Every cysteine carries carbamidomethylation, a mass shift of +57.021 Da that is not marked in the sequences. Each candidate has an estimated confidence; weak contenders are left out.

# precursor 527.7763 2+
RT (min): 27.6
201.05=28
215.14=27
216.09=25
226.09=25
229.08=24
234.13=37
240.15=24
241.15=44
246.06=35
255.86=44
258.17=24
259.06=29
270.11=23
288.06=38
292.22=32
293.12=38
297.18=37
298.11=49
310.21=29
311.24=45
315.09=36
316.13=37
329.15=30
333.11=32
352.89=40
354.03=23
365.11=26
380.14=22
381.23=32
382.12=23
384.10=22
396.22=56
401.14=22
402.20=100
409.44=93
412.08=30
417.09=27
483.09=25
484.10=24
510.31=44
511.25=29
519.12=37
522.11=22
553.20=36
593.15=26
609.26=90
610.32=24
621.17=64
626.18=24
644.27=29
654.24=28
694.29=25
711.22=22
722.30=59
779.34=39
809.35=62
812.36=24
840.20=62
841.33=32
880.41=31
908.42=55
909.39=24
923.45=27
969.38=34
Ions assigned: 229.08 (b2-NH3); 246.06 (b2); 315.09 (b3-H2O); 333.11 (b3); 522.11 (y4); 609.26 (y5); 610.32 (y5 M+1); 722.30 (y6); 809.35 (y7); 880.41 (b8); 923.45 (y8)
Suggested sequence: MNSLSLPHR [firm]
Elemental formula: C44H75N15O13S | Precursor error: -0.9 ppm | Intensity explained: 19% | Bonds covered: 6 of 8 | Source protein: Uncharacterized protein YcsD (ycsD, P42961) | Location: 1-9 | Organism: Bacillus subtilis

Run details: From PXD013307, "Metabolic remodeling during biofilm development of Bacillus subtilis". Source species: Bacillus subtilis subsp. subtilis NCIB 3610 = ATCC 6051 = DSM 10. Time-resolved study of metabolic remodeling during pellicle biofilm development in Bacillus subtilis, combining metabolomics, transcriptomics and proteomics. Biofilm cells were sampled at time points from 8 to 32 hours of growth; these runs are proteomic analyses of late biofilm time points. Sample conditions: strain: NCIB 3610; material: pellicle biofilm cells; time: 32 h. Digestion: trypsin. How were the ions fragmented? By HCD. Fragment tolerance: 0.5 m/z.